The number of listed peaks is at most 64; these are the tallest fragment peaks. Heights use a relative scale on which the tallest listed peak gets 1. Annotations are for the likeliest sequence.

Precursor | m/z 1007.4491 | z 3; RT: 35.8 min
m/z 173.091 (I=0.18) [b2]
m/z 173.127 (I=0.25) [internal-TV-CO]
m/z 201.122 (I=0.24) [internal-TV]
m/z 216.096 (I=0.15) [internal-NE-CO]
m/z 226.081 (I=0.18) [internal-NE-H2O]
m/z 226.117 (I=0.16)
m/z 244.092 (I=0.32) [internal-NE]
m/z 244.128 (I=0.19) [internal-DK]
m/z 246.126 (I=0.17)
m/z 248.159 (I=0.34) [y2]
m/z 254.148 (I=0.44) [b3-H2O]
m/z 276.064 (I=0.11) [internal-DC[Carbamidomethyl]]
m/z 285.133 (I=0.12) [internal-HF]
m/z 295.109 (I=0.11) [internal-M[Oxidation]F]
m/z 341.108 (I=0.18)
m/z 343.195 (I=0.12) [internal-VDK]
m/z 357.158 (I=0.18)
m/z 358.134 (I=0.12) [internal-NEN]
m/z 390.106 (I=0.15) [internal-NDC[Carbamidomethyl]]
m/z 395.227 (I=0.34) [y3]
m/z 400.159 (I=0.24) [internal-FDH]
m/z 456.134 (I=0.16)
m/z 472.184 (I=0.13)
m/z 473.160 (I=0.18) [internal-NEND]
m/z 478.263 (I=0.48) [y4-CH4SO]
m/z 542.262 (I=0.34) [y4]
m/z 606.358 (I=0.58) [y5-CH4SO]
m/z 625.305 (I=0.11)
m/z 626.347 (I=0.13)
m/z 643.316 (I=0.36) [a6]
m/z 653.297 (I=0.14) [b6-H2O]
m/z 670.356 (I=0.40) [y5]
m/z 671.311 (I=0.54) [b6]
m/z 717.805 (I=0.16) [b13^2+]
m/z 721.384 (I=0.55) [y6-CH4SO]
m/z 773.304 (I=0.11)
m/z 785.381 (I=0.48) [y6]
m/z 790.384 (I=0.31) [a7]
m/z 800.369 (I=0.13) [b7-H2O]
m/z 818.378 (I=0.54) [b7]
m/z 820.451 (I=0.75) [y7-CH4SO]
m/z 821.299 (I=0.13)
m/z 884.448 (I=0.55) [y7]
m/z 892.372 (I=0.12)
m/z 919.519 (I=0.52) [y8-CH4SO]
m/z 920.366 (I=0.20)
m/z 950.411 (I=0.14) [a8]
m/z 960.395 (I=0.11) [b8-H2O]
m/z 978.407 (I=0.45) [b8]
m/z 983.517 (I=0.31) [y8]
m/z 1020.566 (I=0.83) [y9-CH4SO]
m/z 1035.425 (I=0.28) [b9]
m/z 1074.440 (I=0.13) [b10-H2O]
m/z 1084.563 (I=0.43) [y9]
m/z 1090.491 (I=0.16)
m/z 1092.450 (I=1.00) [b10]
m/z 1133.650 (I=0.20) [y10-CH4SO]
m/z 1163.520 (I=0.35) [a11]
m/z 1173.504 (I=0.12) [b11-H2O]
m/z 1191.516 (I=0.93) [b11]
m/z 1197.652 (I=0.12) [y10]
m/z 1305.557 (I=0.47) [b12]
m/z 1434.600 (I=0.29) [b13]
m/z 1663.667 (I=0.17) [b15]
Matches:
- ATVFDHFC[Carbamidomethyl]GGVNENDC[Carbamidomethyl]LTVVDKM[Oxidation]FTK - very strong
Monoisotopic mass: 3019.3514 Da; Precursor error: -8.6 ppm; Bonds covered: 19 of 25; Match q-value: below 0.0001; Protein match: Proline dehydrogenase (Fjoh_2814, A5FG39); Neutral mass: 3019.325 Da

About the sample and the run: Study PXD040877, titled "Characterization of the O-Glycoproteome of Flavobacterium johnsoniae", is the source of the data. Taxon: Flavobacterium johnsoniae UW101. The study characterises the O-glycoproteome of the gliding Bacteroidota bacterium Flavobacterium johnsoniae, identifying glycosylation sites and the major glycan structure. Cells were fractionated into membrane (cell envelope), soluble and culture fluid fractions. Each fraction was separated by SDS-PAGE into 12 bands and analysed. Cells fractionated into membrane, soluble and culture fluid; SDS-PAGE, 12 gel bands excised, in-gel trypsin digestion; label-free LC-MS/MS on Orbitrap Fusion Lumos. Sample details: strain: UW101; material: soluble fraction; extract: SDS-PAGE gel bands, trypsin digest. enzyme=trypsin. Measurements were performed with Orbitrap Fusion Lumos as the instrument.